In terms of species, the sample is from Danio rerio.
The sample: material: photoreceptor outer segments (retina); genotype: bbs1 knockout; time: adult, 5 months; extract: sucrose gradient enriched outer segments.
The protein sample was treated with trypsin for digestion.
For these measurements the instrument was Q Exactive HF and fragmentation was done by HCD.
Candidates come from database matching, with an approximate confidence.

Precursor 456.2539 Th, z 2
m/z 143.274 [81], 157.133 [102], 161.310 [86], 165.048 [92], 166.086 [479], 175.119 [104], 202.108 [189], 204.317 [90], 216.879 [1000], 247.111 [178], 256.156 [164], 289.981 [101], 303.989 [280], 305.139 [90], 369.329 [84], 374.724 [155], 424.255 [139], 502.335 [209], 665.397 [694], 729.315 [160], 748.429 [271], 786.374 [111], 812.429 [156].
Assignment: VM(ox)YTLLR - almost certain
Modifications: oxidation on M2 | Calculated mass: 910.4946 Da | Error: -1.5 ppm | Matched intensity: 30% | Bond coverage: 4 of 6 | Protein match: Solute carrier family 4 member 4a isoform X1 (slc4a4a, A0AC58JKC2) | Protein's organism: Danio rerio
Peak assignments:
m/z 143.274 [81] [unknown], 157.133 [102] [unknown], 161.310 [86] [unknown], 165.048 [92] [unknown], 166.086 [479] [unknown], 175.119 [104] [y1], 202.108 [189] [unknown], 204.317 [90] [unknown], 216.879 [1000] [unknown], 247.111 [178] [b2], 256.156 [164] [unknown], 289.981 [101] [unknown], 303.989 [280] [unknown], 305.139 [90] [unknown], 369.329 [84] [unknown], 374.724 [155] [unknown], 424.255 [139] [precursor-64^2], 502.335 [209] [y4], 665.397 [694] [y5], 729.315 [160] [unknown], 748.429 [271] [unknown], 786.374 [111] [unknown], 812.429 [156] [y6].